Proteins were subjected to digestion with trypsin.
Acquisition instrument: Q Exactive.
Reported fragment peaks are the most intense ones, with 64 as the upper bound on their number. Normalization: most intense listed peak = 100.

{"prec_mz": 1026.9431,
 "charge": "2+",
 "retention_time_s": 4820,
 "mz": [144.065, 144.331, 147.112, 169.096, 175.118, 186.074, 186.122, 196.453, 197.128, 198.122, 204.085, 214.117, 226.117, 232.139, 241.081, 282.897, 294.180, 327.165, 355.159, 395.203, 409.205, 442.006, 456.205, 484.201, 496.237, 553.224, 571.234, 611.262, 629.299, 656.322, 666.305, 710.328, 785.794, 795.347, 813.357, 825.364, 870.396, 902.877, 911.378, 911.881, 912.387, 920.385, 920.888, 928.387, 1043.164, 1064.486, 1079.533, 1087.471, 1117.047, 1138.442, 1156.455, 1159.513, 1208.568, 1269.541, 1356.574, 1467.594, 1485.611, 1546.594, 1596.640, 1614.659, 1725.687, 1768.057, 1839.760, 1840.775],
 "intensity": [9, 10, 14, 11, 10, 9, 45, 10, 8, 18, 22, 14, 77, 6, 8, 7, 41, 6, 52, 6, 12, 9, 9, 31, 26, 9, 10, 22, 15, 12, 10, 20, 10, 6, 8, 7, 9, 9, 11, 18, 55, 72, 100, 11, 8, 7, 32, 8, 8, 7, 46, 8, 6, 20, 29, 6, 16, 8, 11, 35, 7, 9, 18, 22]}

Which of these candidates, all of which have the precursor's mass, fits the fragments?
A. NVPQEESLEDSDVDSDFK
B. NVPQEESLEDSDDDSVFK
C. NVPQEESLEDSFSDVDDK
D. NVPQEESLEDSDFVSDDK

A.

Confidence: very strong, 99%
Peak annotations: 920.888 (y16^2+ M+1), 226.117 (internal PQ), 920.385 (y16^2+), 912.387 (y8), 355.159 (internal PQE), 1156.455 (y10), 186.122 (a2), 294.180 (y2), 1614.659 (y14), 484.201 (internal PQEE), 1356.574 (y12), 496.237 (y4), 611.262 (y5), 1840.775 (y16 M+1), 710.328 (y6), 1269.541 (y11), 911.881 (y16-H2O^2+ M+1), 1839.760 (y16), 198.122 (internal PQ-CO), 1485.611 (y13), 214.117 (b2), 147.112 (y1), 409.205 (y3), 911.378 (y16-H2O^2+), 1596.640 (y14-H2O), 571.234 (internal PQEES), 197.128 (internal VP), 1138.442 (y10-H2O), 825.364 (y7), 1725.687 (y15-NH3), 1467.594 (y13-H2O)